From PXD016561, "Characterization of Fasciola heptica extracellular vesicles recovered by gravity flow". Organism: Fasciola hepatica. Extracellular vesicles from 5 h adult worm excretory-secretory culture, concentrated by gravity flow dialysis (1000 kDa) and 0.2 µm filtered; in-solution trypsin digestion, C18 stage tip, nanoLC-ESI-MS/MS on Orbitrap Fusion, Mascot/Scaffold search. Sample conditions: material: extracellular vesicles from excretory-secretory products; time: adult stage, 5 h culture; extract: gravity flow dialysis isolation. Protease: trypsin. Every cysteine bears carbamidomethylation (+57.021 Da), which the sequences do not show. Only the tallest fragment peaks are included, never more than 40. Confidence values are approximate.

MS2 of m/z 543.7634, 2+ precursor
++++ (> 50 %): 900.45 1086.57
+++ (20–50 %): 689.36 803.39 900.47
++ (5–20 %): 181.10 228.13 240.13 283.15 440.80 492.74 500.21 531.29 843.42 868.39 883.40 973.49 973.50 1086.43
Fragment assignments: y4 = 531.29; y6 +AS = 689.36; y7 +N = 803.39; y8 +P = 900.45
Ranking:
* DAPNASQIDR, probability 90%
PTMs: none
Calculated mass: 1085.5102 Da
Precursor error: +1.9 ppm
Share of listed intensity explained: 41%
Bond coverage: 4 of 9
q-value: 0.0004
Observed mass: 1085.512 Da
Residues whose order the peaks leave open: D1-A2, A5-S6, Q7-R10